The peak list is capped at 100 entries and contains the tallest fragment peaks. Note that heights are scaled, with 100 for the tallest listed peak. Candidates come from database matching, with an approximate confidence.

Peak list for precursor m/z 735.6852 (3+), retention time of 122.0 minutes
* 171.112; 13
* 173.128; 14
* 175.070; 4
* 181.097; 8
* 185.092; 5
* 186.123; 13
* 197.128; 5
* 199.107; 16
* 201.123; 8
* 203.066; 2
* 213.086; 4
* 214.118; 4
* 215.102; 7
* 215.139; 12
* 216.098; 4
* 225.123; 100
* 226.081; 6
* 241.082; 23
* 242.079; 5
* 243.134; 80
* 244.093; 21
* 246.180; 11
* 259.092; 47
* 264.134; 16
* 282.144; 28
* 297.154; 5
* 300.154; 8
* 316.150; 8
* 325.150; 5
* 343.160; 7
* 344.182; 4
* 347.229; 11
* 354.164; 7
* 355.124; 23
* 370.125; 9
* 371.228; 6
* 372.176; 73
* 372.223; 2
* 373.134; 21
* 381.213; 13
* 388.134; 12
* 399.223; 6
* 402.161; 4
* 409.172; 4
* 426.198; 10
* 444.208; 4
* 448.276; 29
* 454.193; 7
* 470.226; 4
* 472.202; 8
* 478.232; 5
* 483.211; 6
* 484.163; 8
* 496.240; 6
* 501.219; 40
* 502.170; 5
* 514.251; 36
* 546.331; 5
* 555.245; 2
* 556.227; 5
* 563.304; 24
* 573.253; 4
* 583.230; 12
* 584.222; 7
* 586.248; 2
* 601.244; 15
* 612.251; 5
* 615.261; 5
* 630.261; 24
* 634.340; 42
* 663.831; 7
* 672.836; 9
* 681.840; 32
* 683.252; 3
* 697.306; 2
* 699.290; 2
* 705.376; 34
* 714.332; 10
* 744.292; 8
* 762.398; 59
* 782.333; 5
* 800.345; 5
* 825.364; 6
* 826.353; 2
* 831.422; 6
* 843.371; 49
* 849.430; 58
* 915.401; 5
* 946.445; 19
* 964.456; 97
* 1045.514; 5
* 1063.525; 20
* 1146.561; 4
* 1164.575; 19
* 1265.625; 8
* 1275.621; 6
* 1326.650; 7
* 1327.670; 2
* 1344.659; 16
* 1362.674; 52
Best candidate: (ac)-SIEEENVPTTVDSGAADTTVK
Confidence: 0.99
Modified residues: acetylation on the N-terminus
Chemical formula: C91H149N23O40
Matched intensity: 85%
Bonds covered: 17 of 20
Measured neutral mass: 2204.034 Da
Order taken from the database: S1-I2, N6-V7, V20-K21
Fragment ions: int PT-CO (171.112), int TV-CO (173.128), int DS-CO (175.070), int PT-H2O (181.097), int NV-CO (186.123), int VP (197.128), int PT (199.107), int TV (201.123), int DS (203.066), int NV (214.118), int VD (215.102), a2+ (215.139), int SGA (216.098), b2-H2O+ (225.123), int EN-H2O (226.081), int EE-H2O (241.082), b2+ (243.134), int EN (244.093), y2+ (246.180), int EE (259.092), int PTT-H2O (282.144), int PTT (300.154), int TVD (316.150), int ENV-H2O (325.150), int ENV (343.160), a3+ (344.182), y3+ (347.229), b3-H2O+ (354.164), int EEN-H2O (355.124), int EEE-H2O (370.125), b3+ (372.176), int EEN (373.134), int EEE (388.134), int VPTT (399.223), y4+ (448.276), int EENV (472.202), b4-H2O+ (483.211), b4+ (501.219), int PTTVD (514.251), y5+ (563.304), b5-H2O+ (612.251), b5+ (630.261), y6+ (634.340), y14-H2O++ (672.836), y14++ (681.840), y7+ (705.376), y8+ (762.398), b7-H2O+ (825.364), b7-NH3+ (826.353), y9-H2O+ (831.422), b7+ (843.371), y9+ (849.430), y10-H2O+ (946.445), y10+ (964.456), y11-H2O+ (1045.514), y11+ (1063.525), y12-H2O+ (1146.561), y12+ (1164.575), y13+ (1265.625), y14-H2O+ (1344.659), y14+ (1362.674)

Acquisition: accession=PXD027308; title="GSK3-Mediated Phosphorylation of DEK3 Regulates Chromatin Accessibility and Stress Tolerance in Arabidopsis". Sample: Arabidopsis thaliana. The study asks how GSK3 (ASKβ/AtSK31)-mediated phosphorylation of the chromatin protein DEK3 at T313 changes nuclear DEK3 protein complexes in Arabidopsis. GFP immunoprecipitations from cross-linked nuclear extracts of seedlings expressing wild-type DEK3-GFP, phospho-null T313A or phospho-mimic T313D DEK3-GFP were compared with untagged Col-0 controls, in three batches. The sample: material: seedling nuclei; time: 10 days old; genotype: DEK3 T313A-GFP (phospho-null); treatment: GFP immunoprecipitation; extract: anti-GFP pull-down of cross-linked nuclear extract. Digestion was done with trypsin. Spectra from Q Exactive, fragmentation method HCD.